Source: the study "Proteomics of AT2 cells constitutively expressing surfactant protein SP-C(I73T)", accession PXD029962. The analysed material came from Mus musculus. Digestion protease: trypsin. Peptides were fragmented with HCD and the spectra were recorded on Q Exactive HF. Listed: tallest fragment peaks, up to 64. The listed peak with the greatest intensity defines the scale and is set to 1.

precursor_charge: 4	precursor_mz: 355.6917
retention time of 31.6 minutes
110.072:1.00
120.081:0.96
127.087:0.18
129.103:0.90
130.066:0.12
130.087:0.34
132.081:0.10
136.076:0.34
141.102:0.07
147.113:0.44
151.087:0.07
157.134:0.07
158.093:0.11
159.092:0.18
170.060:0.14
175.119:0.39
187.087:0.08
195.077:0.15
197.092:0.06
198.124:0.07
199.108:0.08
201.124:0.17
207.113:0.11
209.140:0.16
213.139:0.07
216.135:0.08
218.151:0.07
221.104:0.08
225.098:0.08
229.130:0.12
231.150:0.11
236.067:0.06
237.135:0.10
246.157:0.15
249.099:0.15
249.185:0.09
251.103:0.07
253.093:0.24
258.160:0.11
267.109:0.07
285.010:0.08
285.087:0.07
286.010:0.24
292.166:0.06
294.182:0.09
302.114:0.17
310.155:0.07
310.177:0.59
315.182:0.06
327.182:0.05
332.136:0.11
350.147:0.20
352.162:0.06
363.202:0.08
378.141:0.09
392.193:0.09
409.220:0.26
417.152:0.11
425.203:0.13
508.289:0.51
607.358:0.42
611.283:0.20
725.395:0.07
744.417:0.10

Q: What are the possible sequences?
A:
#1 KSFTPDHVVYAR, 99%

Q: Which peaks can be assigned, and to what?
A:
  110.072 imm. H
  120.081 imm. F
  136.076 imm. Y
  158.093 y_1-17
  175.119 y_1
  198.124 b_2-18
  199.108 b_2-17
  209.140 internal HV-28
  216.135 b_2
  225.098 internal DH-28
  229.130 y_2-17
  237.135 internal HV
  246.157 y_2
  253.093 internal DH
  350.147 internal PDH
  352.162 internal DHV
  363.202 b_3
  392.193 y_3-17
  409.220 y_3
  508.289 y_4
  607.358 y_5
  744.417 y_6

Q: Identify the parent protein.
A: Caveolae-associated protein 1 (Cavin1, O54724), residues 301 to 312.

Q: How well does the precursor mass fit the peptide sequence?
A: Using the theoretical m/z of 355.6899, one obtains an error of +5.0 ppm.

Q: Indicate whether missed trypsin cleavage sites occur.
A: Yes, 1: after K1.